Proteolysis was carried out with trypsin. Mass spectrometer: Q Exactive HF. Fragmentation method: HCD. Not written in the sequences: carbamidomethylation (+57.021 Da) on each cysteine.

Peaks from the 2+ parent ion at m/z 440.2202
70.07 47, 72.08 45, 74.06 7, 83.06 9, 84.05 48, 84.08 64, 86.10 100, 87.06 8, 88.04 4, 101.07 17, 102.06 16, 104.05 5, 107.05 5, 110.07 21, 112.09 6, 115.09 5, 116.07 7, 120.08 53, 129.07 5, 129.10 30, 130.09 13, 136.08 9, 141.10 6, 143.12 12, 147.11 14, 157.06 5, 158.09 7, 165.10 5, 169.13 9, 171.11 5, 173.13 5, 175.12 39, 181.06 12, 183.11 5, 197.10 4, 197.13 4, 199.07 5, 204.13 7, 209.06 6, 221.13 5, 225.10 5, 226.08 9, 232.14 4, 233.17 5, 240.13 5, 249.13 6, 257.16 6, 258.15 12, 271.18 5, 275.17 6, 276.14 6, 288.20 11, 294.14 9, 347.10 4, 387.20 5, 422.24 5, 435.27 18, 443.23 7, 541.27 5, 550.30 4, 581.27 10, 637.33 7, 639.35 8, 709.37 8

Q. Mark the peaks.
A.
86.10 → L/I immonium
120.08 → F immonium
84.05 → Q-NH3 immonium
175.12 → y(1)
435.27 → y(3)
101.07 → a(1)
288.20 → y(2)
226.08 → b(2)-NH3
87.06 → N immonium
158.09 → y(1)-NH3
637.33 → y(5)
112.09 → R-NH3 immonium
225.10 → b(2)-H2O
271.18 → y(2)-NH3
88.04 → D immonium
550.30 → y(4)

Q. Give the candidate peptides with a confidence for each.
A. QNSDFLR [99%]

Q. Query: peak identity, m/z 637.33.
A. It is y(5) at m/z 637.33: the last 5 residues (SDFLR), charge 1+.